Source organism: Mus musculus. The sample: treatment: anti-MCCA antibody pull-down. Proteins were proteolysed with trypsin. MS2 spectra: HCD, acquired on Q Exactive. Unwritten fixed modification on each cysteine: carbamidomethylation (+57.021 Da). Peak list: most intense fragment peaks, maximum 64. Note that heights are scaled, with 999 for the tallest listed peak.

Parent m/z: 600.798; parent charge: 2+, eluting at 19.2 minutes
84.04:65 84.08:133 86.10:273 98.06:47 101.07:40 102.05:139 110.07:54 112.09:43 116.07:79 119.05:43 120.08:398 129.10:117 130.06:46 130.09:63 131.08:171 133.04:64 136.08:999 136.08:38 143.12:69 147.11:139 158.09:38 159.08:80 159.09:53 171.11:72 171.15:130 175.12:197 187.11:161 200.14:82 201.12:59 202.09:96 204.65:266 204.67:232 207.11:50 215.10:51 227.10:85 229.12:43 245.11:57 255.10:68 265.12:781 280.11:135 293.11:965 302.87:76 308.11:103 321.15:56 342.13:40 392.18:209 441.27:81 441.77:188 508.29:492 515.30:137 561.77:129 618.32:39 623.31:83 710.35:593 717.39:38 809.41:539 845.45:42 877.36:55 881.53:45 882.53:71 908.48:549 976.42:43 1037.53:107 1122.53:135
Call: YEVVSDGLYR, probability 99%
Modifications: none; Calculated mass: 1199.5823 Da; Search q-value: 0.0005; Organism: Mus musculus
Marked peaks: immonium E-H2O at 84.04, immonium L/I at 86.10, immonium E at 102.05, immonium R-NH3 at 112.09, immonium Y at 136.08, GL-CO internal at 143.12, y1-NH3 at 158.09, GL internal at 171.11, y1 at 175.12, VS internal at 187.11, EV-CO internal at 201.12, EV internal at 229.12, a2 at 265.12, b2 at 293.11, y2-NH3 at 321.15, b3 at 392.18, y4 at 508.29, y5 at 623.31, y6 at 710.35, y7 at 809.41, y8 at 908.48, y9 at 1037.53